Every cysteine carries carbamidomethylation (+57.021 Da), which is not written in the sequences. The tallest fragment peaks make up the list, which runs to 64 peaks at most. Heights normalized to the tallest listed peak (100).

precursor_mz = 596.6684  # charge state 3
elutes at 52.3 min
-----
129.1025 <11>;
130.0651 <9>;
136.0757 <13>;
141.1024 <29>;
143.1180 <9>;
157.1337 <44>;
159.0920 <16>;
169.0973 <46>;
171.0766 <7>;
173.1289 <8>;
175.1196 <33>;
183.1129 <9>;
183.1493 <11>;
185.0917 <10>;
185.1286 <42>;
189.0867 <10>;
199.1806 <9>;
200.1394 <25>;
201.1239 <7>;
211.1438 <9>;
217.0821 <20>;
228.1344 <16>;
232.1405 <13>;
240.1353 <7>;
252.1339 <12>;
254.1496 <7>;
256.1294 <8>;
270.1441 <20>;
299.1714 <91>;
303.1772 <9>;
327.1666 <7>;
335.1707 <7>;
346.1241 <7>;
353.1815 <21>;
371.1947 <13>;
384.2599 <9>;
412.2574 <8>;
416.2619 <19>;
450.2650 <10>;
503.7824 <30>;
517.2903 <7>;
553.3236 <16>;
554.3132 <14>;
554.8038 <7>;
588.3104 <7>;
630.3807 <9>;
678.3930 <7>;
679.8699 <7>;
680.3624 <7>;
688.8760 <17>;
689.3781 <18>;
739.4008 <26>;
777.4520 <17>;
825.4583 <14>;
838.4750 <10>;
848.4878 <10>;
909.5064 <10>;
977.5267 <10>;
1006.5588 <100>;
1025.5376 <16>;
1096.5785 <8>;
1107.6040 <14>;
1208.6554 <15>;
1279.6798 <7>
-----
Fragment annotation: 141.1024 is int(PA-CO); 157.1337 is a2; 159.0920 is Imm-W; 169.0973 is int(PA); 175.1196 is y1; 183.1493 is int(LP-CO); 185.1286 is b2; 200.1394 is int(LN-CO); 211.1438 is int(LP); 228.1344 is int(LN); 232.1405 is y2; 252.1339 is int(PAT-H2O); 270.1441 is int(PAT); 299.1714 is b3; 371.1947 is int(PATT); 384.2599 is a4; 412.2574 is b4; 416.2619 is y4; 503.7824 is y9 2+; 553.3236 is y5; 679.8699 is y13-H2O 2+; 680.3624 is y13-NH3 2+; 688.8760 is y13 2+; 689.3781 is y13 2+ 13C; 739.4008 is y6; 838.4750 is y7; 909.5064 is y8; 1006.5588 is y9; 1107.6040 is y10; 1208.6554 is y11
Possible identities:
- ALNLPATTPAVWHAIGR (confidence 0.99)
Modifications: none
Intensity explained: 68%
Source protein: histidine kinase (FRAAL6000, Q0RD49)
Taxon: Frankia alni
Measured neutral mass: 1786.983 Da
Residues whose order the peaks leave open: A1-L2, P5-A6, A14-I15
Likely interfering peptide: TDEAFLDAIAK [z=2] - 217.0821 is b2; 346.1241 is b3; 630.3807 is y6; 777.4520 is y7; 848.4878 is y8; 977.5267 is y9

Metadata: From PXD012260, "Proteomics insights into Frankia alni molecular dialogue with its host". Species sampled: Frankia alni ACN14a. Conditions of this sample: strain: ACN14a. The peptides result from digestion with trypsin. Spectrometer: Q Exactive.